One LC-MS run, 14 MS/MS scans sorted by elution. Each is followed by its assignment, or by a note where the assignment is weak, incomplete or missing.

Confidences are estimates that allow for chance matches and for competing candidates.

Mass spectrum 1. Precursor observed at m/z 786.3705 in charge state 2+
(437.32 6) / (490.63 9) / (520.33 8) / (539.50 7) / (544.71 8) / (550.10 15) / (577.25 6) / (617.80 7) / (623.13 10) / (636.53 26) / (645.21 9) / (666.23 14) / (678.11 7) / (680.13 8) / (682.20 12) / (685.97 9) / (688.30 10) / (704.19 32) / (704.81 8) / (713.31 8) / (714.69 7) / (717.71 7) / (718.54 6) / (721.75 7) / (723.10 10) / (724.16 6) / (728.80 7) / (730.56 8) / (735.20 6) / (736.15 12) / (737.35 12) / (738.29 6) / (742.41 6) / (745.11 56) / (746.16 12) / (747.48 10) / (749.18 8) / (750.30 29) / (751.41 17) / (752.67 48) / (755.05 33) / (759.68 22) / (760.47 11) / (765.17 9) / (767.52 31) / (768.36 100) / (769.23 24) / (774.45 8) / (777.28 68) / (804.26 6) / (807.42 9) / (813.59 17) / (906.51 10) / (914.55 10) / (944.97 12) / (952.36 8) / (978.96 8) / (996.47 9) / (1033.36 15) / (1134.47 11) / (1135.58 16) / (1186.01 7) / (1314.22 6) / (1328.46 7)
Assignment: AGGGGHTGATGGAGAGTGTR as its M+1 isotope
Certainty: very strong, 99%
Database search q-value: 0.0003
Neutral mass: 1570.726 Da (M+1 peak)
Peak identities:
747.48,y9
804.26,y10 +G
1033.36,y13 +GAT
1134.47,y14 +T
636.53,y15 2+ +H
1328.46,y16 +G
721.75,y18 2+ +GG
437.32,b6
666.23,b9 +TGA
767.52,b10 +T
952.36,b13 +GGA
520.33,b7-H2O
577.25,b8-H2O
749.18,b10-H2O
777.28,parent-H2O 2+

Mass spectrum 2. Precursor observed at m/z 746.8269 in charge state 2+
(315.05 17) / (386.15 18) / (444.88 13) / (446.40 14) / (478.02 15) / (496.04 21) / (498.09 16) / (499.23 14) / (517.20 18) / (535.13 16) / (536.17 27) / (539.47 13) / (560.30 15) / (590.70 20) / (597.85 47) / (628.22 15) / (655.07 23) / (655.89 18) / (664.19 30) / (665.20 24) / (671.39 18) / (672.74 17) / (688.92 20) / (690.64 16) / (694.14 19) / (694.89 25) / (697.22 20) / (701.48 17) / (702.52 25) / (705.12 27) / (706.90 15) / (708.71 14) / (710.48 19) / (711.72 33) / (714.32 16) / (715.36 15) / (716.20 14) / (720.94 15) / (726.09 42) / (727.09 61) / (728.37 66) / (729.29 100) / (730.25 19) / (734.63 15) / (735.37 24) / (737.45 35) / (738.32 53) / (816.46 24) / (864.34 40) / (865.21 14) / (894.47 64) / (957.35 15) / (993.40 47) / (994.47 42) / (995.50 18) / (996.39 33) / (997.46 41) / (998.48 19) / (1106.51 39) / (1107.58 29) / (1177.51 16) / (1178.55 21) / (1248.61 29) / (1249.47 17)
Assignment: NEAALEEAEDSGEK as its M+1 isotope
Certainty: very strong, 99%
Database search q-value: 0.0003
Neutral mass: 1491.639 Da (M+1 peak)
Peak identities:
535.13,y5
664.19,y6 +E
735.37,y7 +A
864.34,y8 +E
993.40,y9 +E
1106.51,y10 +L
1177.51,y11 +A
1248.61,y12 +A
315.05,b3 +NEA
386.15,b4 +A
499.23,b5 +L
628.22,b6 +E
957.35,b9 +EAE
517.20,y5-H2O
737.45,parent-H2O 2+
865.21,y8 13C
1107.58,y10 13C
1249.47,y12 13C

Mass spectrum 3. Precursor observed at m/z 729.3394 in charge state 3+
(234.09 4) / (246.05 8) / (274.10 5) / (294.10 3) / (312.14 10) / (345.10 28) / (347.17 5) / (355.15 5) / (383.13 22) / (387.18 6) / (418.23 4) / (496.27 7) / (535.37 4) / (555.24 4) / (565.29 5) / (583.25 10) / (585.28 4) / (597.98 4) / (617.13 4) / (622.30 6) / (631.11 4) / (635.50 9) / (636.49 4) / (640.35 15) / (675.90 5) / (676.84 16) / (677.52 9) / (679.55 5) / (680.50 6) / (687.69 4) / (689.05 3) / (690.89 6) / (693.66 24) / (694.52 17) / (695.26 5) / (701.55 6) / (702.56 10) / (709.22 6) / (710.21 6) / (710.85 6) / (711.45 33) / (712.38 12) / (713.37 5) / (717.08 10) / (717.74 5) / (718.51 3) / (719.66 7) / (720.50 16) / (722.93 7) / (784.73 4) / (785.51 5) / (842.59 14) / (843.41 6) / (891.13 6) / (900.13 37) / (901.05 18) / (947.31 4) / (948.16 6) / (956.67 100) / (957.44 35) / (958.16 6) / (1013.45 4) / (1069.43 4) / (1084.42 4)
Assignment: C[+57.0215]LLDDEAVTVGGTC[+57.0215]HTHATK as its M+1 isotope
Certainty: strong, 90%
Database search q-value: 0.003
Neutral mass: 2184.996 Da (M+1 peak)
Peak identities:
1069.43,y10
535.37,y10 2+
635.50,y12 2+ +TV
720.50,y14 2+ +AV
842.59,y16 2+ +DE
900.13,y17 2+ +D
956.67,y18 2+ +L
274.10,b2 +C[+57.0215]L
387.18,b3 +L
711.45,y14-H2O 2+
246.05,a2

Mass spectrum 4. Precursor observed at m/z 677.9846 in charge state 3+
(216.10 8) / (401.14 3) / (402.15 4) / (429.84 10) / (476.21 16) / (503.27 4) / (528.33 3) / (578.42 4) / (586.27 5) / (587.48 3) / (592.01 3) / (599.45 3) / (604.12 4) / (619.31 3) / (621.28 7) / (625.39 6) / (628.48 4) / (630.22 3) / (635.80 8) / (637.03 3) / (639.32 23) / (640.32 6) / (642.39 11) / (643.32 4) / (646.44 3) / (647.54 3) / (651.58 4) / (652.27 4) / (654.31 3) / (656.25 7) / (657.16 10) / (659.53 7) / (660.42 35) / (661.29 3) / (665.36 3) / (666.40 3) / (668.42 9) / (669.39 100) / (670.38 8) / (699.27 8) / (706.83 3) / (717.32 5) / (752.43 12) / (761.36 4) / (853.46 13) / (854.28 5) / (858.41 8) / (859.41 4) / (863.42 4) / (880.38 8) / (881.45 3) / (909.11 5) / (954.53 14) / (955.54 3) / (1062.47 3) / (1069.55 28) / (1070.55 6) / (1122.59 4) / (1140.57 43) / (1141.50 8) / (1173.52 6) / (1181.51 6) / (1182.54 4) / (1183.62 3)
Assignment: SATITEASPADEPAADVEEK as its M+1 isotope
Certainty: weak, 45%
Other possibilities: anything else [weak, 55%]
Neutral mass: 2030.932 Da (M+1 peak)
Peak identities:
619.31,y5
429.84,y8 2+ or b9 2+
635.80,y12 2+ or b13 2+

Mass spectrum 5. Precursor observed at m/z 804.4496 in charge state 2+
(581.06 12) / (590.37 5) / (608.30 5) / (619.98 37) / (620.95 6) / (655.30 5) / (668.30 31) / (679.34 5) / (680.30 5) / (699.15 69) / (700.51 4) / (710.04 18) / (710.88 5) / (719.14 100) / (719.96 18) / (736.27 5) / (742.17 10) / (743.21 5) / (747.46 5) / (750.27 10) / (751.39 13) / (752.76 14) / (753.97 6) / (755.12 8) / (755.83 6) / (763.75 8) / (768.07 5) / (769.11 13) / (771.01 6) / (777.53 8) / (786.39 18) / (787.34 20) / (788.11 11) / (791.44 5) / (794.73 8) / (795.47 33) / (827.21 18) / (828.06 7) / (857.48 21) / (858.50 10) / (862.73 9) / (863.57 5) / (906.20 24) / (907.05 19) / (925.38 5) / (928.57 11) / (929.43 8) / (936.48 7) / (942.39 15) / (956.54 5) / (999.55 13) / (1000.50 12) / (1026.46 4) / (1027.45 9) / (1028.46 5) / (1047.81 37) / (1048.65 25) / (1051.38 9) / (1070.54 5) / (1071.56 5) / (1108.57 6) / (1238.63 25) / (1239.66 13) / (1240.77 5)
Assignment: VAPTPAAAAPVAAASSVR as its M+1 isotope
Certainty: strong, 90%
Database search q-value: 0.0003
Neutral mass: 1606.885 Da (M+1 peak)
Peak identities:
857.48,y9
999.55,y11 +AA
1238.63,y14 +PAA
619.98,y14 2+
719.14,y16 2+ +PT
608.30,b7
679.34,b8 +A
750.27,b9 +A
928.57,y10 or b11-H2O
858.50,y9 13C
1239.66,y14 13C

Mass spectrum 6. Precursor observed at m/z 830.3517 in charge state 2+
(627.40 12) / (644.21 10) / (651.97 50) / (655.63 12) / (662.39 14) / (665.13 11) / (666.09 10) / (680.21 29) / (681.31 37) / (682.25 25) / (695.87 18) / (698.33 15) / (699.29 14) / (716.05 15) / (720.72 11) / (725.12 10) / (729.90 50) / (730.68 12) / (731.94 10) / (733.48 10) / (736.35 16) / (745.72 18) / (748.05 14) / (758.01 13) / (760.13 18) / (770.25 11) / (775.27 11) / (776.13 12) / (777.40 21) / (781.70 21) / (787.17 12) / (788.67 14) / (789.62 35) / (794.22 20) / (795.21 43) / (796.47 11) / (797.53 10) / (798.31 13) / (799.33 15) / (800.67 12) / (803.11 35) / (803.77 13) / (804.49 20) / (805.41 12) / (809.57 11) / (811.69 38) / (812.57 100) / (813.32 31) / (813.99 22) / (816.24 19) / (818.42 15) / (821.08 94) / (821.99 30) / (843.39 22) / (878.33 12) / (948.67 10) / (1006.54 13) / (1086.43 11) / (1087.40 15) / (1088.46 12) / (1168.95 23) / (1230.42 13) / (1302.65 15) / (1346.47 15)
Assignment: AEIDGSNEYNDFER as its M+1 isotope
Certainty: moderate, 75%
Other possibilities: anything else [very weak, 25%]
Neutral mass: 1658.689 Da (M+1 peak)
Peak identities:
680.21,y5
843.39,y6 +Y
1086.43,y8 +NE
1230.42,y10 +GS
729.90,y12 2+ +ID
816.24,b8
798.31,b8-H2O
799.33,b8-NH3
821.08,parent-H2O 2+

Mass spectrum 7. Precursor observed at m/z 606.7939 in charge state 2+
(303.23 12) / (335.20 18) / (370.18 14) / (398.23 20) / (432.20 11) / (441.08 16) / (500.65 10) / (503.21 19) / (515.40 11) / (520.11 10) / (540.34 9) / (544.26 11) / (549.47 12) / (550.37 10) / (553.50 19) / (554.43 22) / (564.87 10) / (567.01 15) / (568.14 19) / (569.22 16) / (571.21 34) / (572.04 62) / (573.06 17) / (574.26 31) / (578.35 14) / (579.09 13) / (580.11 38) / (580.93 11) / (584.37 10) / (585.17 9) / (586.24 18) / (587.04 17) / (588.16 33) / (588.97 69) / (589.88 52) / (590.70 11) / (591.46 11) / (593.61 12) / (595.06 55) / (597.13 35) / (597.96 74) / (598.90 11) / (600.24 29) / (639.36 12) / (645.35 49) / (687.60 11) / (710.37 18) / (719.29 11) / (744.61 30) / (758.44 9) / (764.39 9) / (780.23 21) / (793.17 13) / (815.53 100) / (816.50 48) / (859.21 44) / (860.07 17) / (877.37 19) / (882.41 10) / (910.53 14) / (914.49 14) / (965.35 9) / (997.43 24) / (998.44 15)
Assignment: DVDYEAALSTK as its M+1 isotope
Certainty: very strong, 98%
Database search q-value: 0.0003
Neutral mass: 1211.573 Da (M+1 peak)
Peak identities:
335.20,y3 +STK
719.29,y7
882.41,y8 +Y
997.43,y9 +D
764.39,b7
877.37,b8 +L
597.13,parent-H2O 2+
998.44,y9 13C

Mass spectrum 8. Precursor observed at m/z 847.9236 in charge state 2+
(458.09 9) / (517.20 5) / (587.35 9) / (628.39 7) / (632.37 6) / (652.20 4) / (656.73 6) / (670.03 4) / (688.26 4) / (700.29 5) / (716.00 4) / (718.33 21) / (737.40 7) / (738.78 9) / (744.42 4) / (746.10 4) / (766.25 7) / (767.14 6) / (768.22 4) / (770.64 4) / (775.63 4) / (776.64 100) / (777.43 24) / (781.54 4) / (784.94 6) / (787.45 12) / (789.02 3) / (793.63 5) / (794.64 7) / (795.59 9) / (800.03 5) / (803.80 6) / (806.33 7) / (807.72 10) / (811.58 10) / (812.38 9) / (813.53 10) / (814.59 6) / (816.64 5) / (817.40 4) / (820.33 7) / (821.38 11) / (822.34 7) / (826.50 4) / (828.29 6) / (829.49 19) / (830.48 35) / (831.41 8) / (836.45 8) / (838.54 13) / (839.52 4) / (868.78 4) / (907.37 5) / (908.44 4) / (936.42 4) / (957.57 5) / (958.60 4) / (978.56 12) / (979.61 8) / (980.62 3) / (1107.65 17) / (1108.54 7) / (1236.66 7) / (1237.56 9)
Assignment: AAPPAEAEGLSLEPDAR as its M+1 isotope
Certainty: very strong, 99%
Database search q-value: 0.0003
Neutral mass: 1693.833 Da (M+1 peak)
Peak identities:
587.35,y5
787.45,y7 +SL
957.57,y9 +GL
776.64,y15 2+
737.40,b8
1107.65,b12
1236.66,b13 +E
838.54,parent-H2O 2+
958.60,y9 13C
1108.54,b12 13C

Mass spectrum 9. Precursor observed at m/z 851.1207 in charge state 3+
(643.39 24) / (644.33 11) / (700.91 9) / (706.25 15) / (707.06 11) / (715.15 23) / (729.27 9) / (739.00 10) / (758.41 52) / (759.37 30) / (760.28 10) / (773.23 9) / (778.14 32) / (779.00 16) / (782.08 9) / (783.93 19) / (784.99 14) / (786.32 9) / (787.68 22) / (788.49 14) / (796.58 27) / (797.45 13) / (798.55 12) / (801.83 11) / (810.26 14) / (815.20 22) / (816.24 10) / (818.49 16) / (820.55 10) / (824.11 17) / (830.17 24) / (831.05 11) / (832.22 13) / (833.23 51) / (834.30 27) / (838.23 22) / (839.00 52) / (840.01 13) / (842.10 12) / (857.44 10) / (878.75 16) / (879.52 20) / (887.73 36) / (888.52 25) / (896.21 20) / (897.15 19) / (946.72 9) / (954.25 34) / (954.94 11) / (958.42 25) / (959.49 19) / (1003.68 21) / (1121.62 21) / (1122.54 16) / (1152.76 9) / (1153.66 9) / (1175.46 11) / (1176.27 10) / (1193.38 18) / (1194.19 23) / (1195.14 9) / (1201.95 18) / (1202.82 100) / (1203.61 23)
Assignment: KLSTNENTLTVGGLYTVDPQTAVK as its M+2 isotope
Certainty: strong, 90%
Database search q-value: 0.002
Neutral mass: 2550.340 Da (M+2 peak)
Peak identities:
643.39,y6
758.41,y7 +D
857.44,y8 +V
1121.62,y10 +YT
1003.68,y19 2+
715.15,b14 2+
796.58,b15 2+ +Y
954.25,b18 2+ +TVD
1152.76,b22 2+
887.73,b17-H2O 2+
644.33,y6 13C
759.37,y7 13C
1122.54,y10 13C

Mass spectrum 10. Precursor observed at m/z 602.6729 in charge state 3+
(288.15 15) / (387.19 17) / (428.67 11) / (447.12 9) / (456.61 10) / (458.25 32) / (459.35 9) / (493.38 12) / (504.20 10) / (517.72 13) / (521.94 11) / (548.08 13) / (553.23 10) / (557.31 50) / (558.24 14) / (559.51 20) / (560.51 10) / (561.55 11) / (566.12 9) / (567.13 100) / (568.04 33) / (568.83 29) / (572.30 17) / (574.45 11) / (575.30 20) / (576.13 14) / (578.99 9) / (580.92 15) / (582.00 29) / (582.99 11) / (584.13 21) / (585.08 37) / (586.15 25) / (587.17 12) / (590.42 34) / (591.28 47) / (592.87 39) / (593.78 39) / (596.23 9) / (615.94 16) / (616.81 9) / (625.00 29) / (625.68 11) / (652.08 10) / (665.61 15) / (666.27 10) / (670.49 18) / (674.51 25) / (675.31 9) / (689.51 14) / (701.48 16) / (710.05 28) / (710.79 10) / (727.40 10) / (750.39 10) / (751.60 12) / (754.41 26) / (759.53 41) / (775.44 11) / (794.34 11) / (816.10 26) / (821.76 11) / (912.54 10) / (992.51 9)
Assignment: QHESALGAVNQLVAVLR as its M+1 isotope
Certainty: very strong, 99%
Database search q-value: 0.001
Neutral mass: 1804.997 Da (M+1 peak)
Peak identities:
288.15,y2 +LR
387.19,y3 +V
458.25,y4 +A
557.31,y5 +V
670.49,y6 +L
912.54,y8 +NQ
553.23,b5
666.27,b6 +L
794.34,b8 +GA
447.12,b9 2+ +V
504.20,b10 2+ +N
625.00,b12 2+ +QL
674.51,b13 2+ +V
710.05,b14 2+ +A
759.53,b15 2+ +V
816.10,b16 2+ +L
459.35,y4 13C
558.24,y5 13C

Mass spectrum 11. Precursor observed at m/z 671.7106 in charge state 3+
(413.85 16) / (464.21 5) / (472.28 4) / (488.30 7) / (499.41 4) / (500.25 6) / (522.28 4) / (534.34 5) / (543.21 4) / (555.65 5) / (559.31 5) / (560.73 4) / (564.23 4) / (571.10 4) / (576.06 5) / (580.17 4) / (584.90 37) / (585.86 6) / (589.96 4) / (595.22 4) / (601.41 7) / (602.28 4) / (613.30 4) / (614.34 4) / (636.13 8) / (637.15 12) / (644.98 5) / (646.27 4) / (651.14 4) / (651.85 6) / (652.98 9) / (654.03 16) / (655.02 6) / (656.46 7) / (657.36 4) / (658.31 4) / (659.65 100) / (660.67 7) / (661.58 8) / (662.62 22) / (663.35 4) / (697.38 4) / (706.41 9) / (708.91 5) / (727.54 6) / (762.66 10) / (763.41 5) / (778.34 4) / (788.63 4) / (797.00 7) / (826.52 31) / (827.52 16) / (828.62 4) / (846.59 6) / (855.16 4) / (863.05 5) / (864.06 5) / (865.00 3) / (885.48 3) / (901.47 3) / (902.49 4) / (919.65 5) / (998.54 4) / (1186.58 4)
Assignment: VWVGQDSLLSTPAVSAIIR as its M+1 isotope
Certainty: strong, 90%
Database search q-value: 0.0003
Neutral mass: 2012.110 Da (M+1 peak)
Peak identities:
472.28,y4
559.31,y5 +S
658.31,y6 +V
826.52,y8 +PA
413.85,y8 2+
885.48,b8
998.54,b9 +L
1186.58,b11 +ST
584.90,b11-H2O 2+
827.52,y8 13C

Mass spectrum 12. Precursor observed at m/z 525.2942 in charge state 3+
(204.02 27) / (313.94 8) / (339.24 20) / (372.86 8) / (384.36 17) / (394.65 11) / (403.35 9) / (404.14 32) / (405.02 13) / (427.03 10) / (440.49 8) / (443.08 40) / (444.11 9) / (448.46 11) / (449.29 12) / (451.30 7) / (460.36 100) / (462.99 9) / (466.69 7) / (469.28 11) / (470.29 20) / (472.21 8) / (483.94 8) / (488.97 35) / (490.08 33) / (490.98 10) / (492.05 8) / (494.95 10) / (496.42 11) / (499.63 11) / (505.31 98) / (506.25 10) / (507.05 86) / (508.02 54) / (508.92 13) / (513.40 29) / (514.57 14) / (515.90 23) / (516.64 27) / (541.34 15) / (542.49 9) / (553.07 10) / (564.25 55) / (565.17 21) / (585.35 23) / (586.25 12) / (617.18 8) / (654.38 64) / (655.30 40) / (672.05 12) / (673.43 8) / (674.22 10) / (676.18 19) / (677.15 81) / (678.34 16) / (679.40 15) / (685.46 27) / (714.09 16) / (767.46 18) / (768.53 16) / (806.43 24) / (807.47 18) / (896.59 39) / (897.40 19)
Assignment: AGVLEAILELC[+57.0215]SLGK as its M+1 isotope
Certainty: very strong, 99%
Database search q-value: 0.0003
Neutral mass: 1572.861 Da (M+1 peak)
Peak identities:
204.02,y2 +GK
404.14,y4 +SL
564.25,y5 +C[+57.0215]
677.15,y6 +L
806.43,y7 +E
460.36,y8 2+ +L
617.18,y11 2+ +EAI
673.43,y12 2+ +L
470.29,b5
541.34,b6 +A
654.38,b7 +I
767.46,b8 +L
384.36,b8 2+
896.59,b9 +E
505.31,b10 2+ +L
585.35,b11 2+ +C[+57.0215]
685.46,b13 2+ +SL
451.30,y8-H2O 2+
714.09,b14 2+ or y13-H2O 2+
565.17,y5 13C
678.34,y6 13C
897.40,b9 13C

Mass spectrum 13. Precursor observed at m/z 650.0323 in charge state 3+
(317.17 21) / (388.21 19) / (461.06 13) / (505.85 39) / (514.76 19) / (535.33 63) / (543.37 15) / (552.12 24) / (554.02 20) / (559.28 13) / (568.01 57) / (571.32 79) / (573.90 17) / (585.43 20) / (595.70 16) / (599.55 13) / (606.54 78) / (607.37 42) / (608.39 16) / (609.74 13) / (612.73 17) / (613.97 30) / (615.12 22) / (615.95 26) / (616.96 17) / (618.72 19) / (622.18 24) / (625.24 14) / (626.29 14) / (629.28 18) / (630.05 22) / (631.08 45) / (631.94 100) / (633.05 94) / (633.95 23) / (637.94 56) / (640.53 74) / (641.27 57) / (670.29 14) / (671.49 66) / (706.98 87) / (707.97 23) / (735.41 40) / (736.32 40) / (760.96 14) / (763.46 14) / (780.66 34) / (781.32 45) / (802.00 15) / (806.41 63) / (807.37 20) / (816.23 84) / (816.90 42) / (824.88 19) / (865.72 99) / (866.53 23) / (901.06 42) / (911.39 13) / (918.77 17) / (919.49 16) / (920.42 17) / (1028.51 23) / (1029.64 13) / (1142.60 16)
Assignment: IGGTVLEATSVLAEAFAVAK as its M+1 isotope
Certainty: strong, 90%
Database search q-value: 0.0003
Neutral mass: 1947.075 Da (M+1 peak)
Peak identities:
317.17,y3 +VAK
388.21,y4 +A
535.33,y5 +F
606.54,y6 +A
735.41,y7 +E
806.41,y8 +A
919.49,y9 +L
670.29,b7
1028.51,b11
514.76,b11 2+
571.32,b12 2+ +L
671.49,b14 2+ +AE
706.98,b15 2+ +A
780.66,b16 2+ +F
816.23,b17 2+ +A
865.72,b18 2+ +V
901.06,b19 2+ +A
505.85,b11-H2O 2+
807.37,y8 13C
1029.64,b11 13C

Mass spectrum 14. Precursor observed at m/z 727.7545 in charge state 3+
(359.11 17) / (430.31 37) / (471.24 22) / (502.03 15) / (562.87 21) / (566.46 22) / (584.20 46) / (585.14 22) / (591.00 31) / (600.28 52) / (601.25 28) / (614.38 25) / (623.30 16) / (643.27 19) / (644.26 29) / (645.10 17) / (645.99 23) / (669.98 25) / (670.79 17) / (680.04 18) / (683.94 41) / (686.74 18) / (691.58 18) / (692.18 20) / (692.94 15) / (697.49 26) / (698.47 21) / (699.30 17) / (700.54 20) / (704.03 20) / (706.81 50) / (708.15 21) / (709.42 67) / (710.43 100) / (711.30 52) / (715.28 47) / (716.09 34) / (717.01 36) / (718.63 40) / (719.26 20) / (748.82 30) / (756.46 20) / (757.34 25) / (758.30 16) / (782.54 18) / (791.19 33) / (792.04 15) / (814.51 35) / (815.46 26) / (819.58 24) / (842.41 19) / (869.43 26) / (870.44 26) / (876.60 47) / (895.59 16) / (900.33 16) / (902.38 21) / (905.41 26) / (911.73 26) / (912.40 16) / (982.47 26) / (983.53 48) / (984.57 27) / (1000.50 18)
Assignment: TLAALQLMSAGPLVDVGLAALR as its M+1 isotope
Certainty: moderate, 70%
Other possibilities: TLAALQLMSAGPLVDVGIAALR as its M+1 isotope [very weak, 25%]
I/L variants: identical fragment masses.
Neutral mass: 2180.242 Da (M+1 peak)
Peak identities for the first candidate:
359.11,y3 +ALR
430.31,y4 +A
600.28,y6 +GL
814.51,y8 +DV
591.00,y12 2+
669.98,y14 2+ +SA
983.53,y20 2+
842.41,b8
1000.50,b10 +SA
683.94,b14 2+
791.19,b16 2+ +DV
819.58,b17 2+ +G
911.73,b19 2+ +LA
982.47,b10-H2O
912.40,y18 2+ or b9-NH3

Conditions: Proteins were subjected to digestion with trypsin. Spectra were acquired by CID fragmentation. Low-resolution MS/MS; allow 0.5 m/z on fragment masses.